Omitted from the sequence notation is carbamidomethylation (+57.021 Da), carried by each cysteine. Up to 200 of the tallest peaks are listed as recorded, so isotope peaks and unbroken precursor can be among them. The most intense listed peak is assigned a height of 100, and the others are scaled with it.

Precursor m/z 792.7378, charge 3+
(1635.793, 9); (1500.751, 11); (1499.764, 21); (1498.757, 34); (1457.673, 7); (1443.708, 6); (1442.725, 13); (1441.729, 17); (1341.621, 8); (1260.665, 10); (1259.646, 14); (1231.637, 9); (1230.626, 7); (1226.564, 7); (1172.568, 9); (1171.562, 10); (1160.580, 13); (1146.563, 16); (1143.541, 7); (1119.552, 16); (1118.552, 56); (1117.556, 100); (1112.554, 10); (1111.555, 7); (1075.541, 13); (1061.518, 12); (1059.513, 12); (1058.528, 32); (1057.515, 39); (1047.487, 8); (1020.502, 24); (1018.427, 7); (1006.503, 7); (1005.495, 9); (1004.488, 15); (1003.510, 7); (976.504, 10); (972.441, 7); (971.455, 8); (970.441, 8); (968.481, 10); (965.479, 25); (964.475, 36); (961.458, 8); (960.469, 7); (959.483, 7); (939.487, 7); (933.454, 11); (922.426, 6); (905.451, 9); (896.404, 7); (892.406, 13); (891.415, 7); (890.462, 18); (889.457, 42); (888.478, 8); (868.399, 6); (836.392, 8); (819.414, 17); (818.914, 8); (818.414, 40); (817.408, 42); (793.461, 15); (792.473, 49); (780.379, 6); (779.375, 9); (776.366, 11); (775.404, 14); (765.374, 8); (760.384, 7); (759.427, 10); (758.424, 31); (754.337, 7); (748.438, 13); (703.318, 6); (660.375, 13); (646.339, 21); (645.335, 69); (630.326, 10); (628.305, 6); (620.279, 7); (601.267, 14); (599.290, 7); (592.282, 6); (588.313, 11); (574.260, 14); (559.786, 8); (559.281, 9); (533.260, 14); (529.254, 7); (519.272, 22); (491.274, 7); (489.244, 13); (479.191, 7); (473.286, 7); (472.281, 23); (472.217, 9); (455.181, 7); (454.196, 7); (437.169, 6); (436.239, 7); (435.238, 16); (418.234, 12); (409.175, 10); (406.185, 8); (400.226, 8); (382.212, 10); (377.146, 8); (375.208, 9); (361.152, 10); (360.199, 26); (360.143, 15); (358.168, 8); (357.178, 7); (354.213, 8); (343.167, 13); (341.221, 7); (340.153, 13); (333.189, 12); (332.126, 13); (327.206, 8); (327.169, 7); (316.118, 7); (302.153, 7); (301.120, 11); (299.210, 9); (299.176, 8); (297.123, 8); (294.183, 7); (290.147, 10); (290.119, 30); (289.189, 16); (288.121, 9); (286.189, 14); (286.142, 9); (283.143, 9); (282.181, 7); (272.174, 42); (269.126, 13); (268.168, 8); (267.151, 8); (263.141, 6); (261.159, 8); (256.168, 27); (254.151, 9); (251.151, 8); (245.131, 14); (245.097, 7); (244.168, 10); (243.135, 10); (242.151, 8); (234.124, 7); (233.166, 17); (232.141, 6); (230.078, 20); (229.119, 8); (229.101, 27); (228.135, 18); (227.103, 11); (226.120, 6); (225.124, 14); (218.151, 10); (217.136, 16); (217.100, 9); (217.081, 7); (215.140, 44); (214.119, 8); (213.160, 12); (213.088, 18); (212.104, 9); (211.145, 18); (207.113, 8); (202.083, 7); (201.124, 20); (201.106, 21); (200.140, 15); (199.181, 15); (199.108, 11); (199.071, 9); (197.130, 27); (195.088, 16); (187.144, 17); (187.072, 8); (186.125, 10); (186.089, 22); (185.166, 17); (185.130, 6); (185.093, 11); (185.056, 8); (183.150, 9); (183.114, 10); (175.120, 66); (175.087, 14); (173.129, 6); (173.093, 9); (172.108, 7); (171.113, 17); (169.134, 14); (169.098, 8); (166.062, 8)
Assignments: y1 = 175.120, int. GVA = 228.135, b3 = 256.168, int. GPN = 269.126, int. VAD = 286.142, a4 = 299.210, int. MLG = 302.153, b4 = 327.206, int. VADA = 357.178, int. PMM = 360.143, y3 = 360.199, int. GPNI = 382.212, int. HGPN = 406.185, y4-NH3 = 472.217, y4 = 489.244, y10(2+) = 559.281, y10(2+) 13C = 559.786, y5 = 588.313, b13(2+) = 630.326, y6 = 645.335, y6 13C = 646.339, y7 = 758.424, y7 13C = 759.427, y8 = 889.457, y8 13C = 890.462, y9 = 1020.502, y10 = 1117.556, y10 13C = 1118.552, y10 13C2 = 1119.552, b12 = 1146.563, b13 = 1259.646, y13 = 1441.729, y13 13C = 1442.725, y14 = 1498.757, y14 13C = 1499.764
Possible sequences:
- VGVADADIHGPNIPMMLGVEGQR (99%)
Modified residues: none
Formula: C101H166N30O32S2
Calculated mass: 2375.1726 Da
Measured neutral mass: 2375.192 Da
Order not fixed by the main ion series: V1-V3, D5-H9, P11-N12, G21-Q22

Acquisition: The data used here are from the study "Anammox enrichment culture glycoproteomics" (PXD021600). The study covers Candidatus Kuenenia stuttgartensis and Candidatus Brocadia sapporoensis. The study characterises the surface-layer protein glycosylation of anammox bacteria, mainly Ca. Kuenenia stuttgartiensis, using a new untargeted glycoproteomics approach that bins glycan masses from high-resolution shotgun proteomics data. Enrichment culture biomass and a gel-isolated putative surface-layer protein of Ca. Brocadia sapporoensis were analysed. Protease used: trypsin. The measurements used Q Exactive as the mass spectrometer and HCD for fragmentation.